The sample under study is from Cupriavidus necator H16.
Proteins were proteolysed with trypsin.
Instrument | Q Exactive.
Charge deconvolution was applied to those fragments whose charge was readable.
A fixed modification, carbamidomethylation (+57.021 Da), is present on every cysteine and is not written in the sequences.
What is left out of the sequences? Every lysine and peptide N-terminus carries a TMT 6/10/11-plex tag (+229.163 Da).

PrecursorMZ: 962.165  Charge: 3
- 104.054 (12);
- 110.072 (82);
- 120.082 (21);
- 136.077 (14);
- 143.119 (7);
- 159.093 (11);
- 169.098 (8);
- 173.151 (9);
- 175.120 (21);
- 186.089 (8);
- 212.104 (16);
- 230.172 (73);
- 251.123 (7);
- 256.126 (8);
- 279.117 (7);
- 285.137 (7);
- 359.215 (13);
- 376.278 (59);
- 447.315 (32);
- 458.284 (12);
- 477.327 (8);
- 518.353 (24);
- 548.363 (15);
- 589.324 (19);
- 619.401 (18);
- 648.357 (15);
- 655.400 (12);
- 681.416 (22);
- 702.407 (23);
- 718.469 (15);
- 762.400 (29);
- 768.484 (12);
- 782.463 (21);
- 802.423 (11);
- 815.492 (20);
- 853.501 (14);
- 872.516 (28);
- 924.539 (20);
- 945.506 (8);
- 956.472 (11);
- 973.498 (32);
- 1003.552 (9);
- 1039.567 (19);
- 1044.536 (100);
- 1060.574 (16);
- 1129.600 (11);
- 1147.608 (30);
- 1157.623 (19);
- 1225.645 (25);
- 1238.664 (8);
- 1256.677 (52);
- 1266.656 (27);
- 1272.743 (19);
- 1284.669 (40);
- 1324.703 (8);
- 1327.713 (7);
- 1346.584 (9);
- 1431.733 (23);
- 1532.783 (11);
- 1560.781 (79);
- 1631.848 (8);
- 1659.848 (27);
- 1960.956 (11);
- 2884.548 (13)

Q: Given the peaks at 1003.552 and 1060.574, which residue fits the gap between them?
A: Observed 57.022, residue mass 57.021, matched to glycine (G).

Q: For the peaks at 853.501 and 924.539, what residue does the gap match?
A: For a gap of 71.038, the match is alanine (A), with residue mass 71.037.

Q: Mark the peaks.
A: 376.278 is y1 | 447.315 is y2 | 518.353 is y3 | 681.416 is y4 | 782.463 is y5 | 853.501 is y6 | 924.539 is y7 | 1039.567 is y8 | 1225.645 is y9 | 1324.703 is y10 | 359.215 is b1 | 458.284 is b2 | 589.324 is b3 | 702.407 is b4 | 815.492 is b5 | 872.516 is b6 | 1003.552 is b7 | 1060.574 is b8 | 1147.608 is b9 | 1284.669 is b10 | 1431.733 is b11 | 1560.781 is b12 | 1659.848 is b13 | 1960.956 is b15 | 1129.600 is b9-H2O | 1266.656 is b10-H2O | 1256.677 is a10 | 1532.783 is a12 | 1631.848 is a13 | 285.137 is internal-HF | 104.054 is M immonium | 110.072 is H immonium | 120.082 is F immonium | 136.077 is Y immonium | 159.093 is W immonium | 230.172 is tag ion

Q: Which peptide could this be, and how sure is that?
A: EVMLLGMGSHFEVWDAATYAAK
Confidence in the match: very high

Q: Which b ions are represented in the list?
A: b1, b2, b3, b4, b5, b6, b7, b8, b9, b10, b11, b12, b13 and b15.

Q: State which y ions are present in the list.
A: y1, y2, y3, y4, y5, y6, y7, y8, y9 and y10.

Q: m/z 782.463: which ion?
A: The peak at m/z 782.463 comes from y5, that is, the last 5 residues (TYAAK), charge 1+.